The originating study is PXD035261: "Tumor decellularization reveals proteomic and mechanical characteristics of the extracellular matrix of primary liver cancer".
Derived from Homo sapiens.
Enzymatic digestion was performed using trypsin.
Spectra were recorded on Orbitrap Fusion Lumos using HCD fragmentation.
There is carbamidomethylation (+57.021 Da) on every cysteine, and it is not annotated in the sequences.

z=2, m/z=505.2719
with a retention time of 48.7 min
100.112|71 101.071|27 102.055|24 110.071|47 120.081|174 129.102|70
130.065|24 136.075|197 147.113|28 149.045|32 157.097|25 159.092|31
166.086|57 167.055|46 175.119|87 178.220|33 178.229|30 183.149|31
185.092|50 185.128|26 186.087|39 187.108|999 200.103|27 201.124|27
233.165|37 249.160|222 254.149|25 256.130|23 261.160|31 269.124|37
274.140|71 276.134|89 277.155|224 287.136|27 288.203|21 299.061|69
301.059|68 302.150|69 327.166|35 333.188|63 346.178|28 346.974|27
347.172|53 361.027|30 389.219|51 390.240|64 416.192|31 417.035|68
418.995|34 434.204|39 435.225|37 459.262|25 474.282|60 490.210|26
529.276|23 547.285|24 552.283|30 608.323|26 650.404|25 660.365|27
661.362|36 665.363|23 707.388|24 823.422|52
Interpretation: LYIFQASPA (near certain, 98%)
Calculated mass: 1008.5280 Da
Precursor mass error: +1.2 ppm
Share of listed intensity explained: 61%
Bonds covered: 5 of 8
Peptide ends: one end was not made by the enzyme
Residues whose order the peaks leave open: L1-Y2, F4-Q5, P8-A9
Assigned peaks: 187.108 y2, 274.140 y3, 277.155 b2, 390.240 b3, 665.363 b5, 256.130 y3-18, 327.166 y4-18, 249.160 a2, 157.097 internal-SP-28, 185.092 internal-SP, 200.103 internal-QA, 233.165 internal-IF-28, 261.160 internal-IF, 269.124 internal-QAS-18, 276.134 internal-FQ, 287.136 internal-QAS, 347.172 internal-FQA, 389.219 internal-IFQ, 434.204 internal-FQAS, 552.283 internal-YIFQ, 101.071 immonium Q, 120.081 immonium F, 136.075 immonium Y